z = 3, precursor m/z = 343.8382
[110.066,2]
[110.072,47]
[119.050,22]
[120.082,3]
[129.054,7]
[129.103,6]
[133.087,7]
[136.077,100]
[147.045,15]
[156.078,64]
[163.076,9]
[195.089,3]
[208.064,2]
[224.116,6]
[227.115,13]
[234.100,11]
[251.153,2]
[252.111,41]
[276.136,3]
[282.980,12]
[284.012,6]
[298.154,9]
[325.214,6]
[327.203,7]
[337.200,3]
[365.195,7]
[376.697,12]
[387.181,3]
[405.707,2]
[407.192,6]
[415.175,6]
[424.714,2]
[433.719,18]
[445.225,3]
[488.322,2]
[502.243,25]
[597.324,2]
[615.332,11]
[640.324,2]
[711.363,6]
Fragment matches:
y1 +H	156.078
y2 +A	227.115
y3 +A	298.154
y4 +F	445.225
y5 +G	502.243
y6 +I	615.332
y7^2 +H	376.697
y9^2 +GG	433.719
b4	415.175
a4	387.181
internal GH	195.089
internal HI	251.153
internal GGH	252.111
internal GFA	276.136
internal GGHI	365.195
Imm-H	110.072
Imm-F	120.082
Imm-Y	136.077
Best hit: YGGHIGFAAH - 99%
Modifications: none
Formula: C48H64N14O12
Calculated monoisotopic mass: 1028.4828 Da
Bonds covered: 8 of 9
From protein: Sialate:O-sulfotransferase 2 (WSCD2, Q2TBF2)
Position in protein: 433-442
Precursor neutral mass: 1028.493 Da
Residues the ladder does not order: none

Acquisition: The origin of the sample is Homo sapiens. The experiment used HCD for fragmentation.